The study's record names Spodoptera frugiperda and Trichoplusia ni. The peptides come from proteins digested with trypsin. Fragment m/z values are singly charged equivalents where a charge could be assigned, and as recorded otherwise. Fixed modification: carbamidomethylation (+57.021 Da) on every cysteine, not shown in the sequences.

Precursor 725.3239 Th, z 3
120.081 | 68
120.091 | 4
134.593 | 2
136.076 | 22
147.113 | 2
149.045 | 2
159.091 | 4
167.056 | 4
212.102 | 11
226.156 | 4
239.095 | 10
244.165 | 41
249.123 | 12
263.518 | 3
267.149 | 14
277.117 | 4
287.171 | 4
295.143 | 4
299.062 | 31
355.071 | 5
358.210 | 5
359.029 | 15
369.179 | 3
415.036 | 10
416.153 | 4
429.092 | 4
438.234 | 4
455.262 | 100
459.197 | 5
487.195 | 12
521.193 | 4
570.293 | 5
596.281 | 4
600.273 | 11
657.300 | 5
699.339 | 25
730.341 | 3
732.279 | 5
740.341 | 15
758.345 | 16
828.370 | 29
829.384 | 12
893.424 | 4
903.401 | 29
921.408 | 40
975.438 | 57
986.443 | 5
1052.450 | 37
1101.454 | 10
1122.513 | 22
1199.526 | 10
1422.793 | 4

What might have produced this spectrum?
YDHALGTYMFFEEDPNPK
Assignment confidence: 0.99
Also possible: -

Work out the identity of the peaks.
120.081  immonium F
136.076  immonium Y
147.113  y1+
212.102  int(PN)
226.156  y2-H2O+
244.165  y2+
249.123  int(FE-CO)
267.149  int(FF-CO)
277.117  int(FE)
295.143  int(FF)
358.210  y3+
416.153  b3+
438.234  y4-NH3+
455.262  y4+
459.197  a4+
487.195  b4+
570.293  y5+
600.273  b5+
657.300  b6+
699.339  y6+
740.341  b7-H2O+
758.345  b7+
828.370  y7+
903.401  b8-H2O+
921.408  b8+
975.438  y8+
1052.450  b9+
1122.513  y9+
1199.526  b10+